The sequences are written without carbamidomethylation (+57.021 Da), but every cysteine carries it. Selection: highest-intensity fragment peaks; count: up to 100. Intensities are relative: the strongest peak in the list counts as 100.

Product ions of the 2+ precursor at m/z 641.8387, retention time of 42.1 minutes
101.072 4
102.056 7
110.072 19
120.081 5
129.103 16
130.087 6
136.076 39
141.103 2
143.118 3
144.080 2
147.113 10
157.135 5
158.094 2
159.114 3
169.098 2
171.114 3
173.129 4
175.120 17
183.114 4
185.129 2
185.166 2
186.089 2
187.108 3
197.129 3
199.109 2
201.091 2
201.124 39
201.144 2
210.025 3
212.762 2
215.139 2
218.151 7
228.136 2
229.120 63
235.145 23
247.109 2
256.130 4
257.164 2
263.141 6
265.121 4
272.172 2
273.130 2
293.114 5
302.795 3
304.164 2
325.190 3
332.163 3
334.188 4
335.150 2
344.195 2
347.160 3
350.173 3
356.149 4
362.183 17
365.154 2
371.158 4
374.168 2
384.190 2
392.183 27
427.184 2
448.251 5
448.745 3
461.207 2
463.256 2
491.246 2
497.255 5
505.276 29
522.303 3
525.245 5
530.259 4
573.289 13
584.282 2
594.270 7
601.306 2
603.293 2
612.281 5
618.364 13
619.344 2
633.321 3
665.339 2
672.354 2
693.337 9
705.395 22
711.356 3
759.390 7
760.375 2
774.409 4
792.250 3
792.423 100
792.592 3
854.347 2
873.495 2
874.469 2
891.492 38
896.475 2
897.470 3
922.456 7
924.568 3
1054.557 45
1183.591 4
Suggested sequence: VEYVSSLGSSVR
P(correct): 0.99
Elemental formula: C55H91N15O20
Error: +5.0 ppm
Backbone bonds with an ion: 10 of 11
Precursor neutral mass: 1281.663 Da
What each peak is: imm. E (102.056); imm. Y (136.076); internal LG-28 (143.118); y1-17 (158.094); internal VS-28 (159.114); internal VS-18 (169.098); internal LG (171.114); y1 (175.120); internal VS (187.108); a2 (201.124); b2 (229.120); internal YV-28 (235.145); y2-17 (257.164); internal YV (263.141); internal EY-28 (265.121); internal EY (293.114); internal YVS-18 (332.163); y3-17 (344.195); internal YVS (350.173); b3-18 (374.168); b3 (392.183); y4 (448.251); a4 (463.256); b4 (491.246); y5 (505.276); y6 (618.364); prec-17^2+ (633.321); y7 (705.395); y8-18 (774.409); y8 (792.423); y9-18 (873.495); y9-17 (874.469); y9 (891.492); b9 (922.456); y10 (1054.557); y11 (1183.591)

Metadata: Species listed for the study: Mus musculus and Rattus norvegicus. Peptides were generated by digestion with trypsin. Method used for fragmentation: HCD.